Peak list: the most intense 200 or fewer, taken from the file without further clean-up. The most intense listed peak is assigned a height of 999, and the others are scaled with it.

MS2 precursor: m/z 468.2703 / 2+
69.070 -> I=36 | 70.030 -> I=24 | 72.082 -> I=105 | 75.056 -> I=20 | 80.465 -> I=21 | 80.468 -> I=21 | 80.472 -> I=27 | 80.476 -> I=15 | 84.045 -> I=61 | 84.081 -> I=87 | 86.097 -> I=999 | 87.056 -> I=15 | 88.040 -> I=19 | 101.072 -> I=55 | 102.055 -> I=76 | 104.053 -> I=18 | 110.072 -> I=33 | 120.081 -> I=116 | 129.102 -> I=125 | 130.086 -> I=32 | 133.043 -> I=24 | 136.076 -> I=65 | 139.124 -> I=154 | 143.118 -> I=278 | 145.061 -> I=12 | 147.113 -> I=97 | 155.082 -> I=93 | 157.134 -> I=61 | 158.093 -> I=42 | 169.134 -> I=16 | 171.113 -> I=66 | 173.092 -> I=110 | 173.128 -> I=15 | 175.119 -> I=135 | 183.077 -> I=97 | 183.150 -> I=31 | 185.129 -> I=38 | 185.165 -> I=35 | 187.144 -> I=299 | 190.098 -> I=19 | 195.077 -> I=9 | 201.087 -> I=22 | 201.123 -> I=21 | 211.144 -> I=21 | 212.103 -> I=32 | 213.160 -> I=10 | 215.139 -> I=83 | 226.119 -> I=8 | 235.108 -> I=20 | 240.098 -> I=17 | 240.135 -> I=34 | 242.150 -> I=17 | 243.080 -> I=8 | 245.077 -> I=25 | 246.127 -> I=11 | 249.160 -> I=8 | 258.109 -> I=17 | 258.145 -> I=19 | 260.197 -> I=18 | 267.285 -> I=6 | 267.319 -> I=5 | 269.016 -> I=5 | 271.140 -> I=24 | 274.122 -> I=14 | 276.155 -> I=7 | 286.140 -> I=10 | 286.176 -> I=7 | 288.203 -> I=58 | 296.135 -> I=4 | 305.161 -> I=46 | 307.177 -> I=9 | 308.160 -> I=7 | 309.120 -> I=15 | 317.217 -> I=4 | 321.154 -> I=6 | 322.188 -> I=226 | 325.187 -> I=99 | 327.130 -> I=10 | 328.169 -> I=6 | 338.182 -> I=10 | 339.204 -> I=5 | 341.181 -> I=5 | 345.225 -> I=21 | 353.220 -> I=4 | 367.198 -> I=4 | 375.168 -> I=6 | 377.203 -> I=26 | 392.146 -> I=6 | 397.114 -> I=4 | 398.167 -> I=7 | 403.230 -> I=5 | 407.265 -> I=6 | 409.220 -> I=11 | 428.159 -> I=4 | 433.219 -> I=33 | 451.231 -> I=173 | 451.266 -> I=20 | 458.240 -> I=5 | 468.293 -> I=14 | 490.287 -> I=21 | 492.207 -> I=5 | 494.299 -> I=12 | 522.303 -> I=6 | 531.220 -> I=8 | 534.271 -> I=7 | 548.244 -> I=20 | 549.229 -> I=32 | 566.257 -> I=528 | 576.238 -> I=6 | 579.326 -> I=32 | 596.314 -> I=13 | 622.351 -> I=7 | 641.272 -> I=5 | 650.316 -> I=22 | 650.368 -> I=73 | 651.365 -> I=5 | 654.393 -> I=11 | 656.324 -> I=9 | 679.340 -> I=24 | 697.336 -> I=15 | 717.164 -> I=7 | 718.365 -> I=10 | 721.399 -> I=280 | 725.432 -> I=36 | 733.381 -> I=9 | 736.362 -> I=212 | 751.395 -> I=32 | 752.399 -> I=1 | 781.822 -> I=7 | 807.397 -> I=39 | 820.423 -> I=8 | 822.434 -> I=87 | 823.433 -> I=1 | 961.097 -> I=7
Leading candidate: TLAAQLYR
Probability correct: 0.99
Next best: none
PTMs: none
Calculated monoisotopic mass: 934.5236 Da
Intensity explained: 34%
Bond coverage: 6 of 7
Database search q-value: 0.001
Neutral mass: 934.526 Da
Marked peaks: immonium Q-NH3 = 84.05 | immonium L/I = 86.10 | immonium Q = 101.07 | immonium Y = 136.08 | y1-NH3+ = 158.09 | y1+ = 175.12 | a2+ = 187.14 | b2+ = 215.14 | internal AAQ = 271.14 | b3+ = 286.18 | y2-NH3+ = 321.15 | y2+ = 338.18 | b4-H2O+ = 339.20 | y3+ = 451.27 | y4+ = 579.33 | y5+ = 650.37 | y6+ = 721.40
Apparently also in the isolation window: EAGIDEFR (2+), giving b2+ = 201.09 | b3+ = 258.11 | y2+ = 322.19 | y3+ = 451.23 | y4+ = 566.26 | y5+ = 679.34 | y6+ = 736.36 | y7+ = 807.40

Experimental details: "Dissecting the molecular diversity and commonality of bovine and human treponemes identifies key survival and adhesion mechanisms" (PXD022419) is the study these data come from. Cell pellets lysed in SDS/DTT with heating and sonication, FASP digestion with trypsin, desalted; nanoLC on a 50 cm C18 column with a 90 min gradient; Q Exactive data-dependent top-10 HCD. Recorded for this sample: organism: Treponema phagedenis; material: cell pellet. Digestion was done with trypsin. Acquisition instrument: Q Exactive.